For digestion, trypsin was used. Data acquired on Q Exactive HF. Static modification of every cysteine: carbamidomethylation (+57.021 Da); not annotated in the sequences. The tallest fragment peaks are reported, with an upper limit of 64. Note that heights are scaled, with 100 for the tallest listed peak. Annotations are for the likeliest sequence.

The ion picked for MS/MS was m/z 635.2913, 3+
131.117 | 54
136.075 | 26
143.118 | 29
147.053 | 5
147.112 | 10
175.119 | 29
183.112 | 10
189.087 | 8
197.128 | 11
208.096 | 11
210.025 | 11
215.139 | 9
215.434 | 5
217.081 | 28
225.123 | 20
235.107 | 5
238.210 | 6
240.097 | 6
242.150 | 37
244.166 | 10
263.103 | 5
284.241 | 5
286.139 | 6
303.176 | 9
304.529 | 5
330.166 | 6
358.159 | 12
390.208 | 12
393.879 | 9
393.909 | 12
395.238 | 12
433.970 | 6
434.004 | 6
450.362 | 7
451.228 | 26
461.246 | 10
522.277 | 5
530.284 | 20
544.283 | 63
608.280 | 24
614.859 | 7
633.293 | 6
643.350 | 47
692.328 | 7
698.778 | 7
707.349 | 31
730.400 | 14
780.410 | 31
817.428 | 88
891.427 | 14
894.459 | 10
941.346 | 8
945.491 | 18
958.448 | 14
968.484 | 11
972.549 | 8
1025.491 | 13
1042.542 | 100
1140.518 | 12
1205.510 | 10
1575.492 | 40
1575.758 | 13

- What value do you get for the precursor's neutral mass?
  1902.852 Da, i.e. (m/z − 1.00728) × 3.

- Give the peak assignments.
  175.12 [y1+] | 225.12 [b2-NH3+] | 242.15 [b2+] | 303.18 [y2+] | 390.21 [y3+] | 461.25 [y4+] | 544.28 [y5-CH4SO+] | 608.28 [y5+] | 643.35 [y6-CH4SO+] | 707.35 [y6+] | 780.41 [y7-CH4SO+] | 958.45 [y8+] | 1025.49 [y9-CH4SO+] | 1140.52 [y10-CH4SO+]

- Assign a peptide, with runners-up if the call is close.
  LQSELEDMNHVM[Oxidation]ASQR, 99%
Probable second peptide in the scan: LNPQSSLFHAR (2+, m/z 635.34): 530.28 [y4+] | 730.40 [y6+] | 817.43 [y7+] | 945.49 [y8+] | 1042.54 [y9+]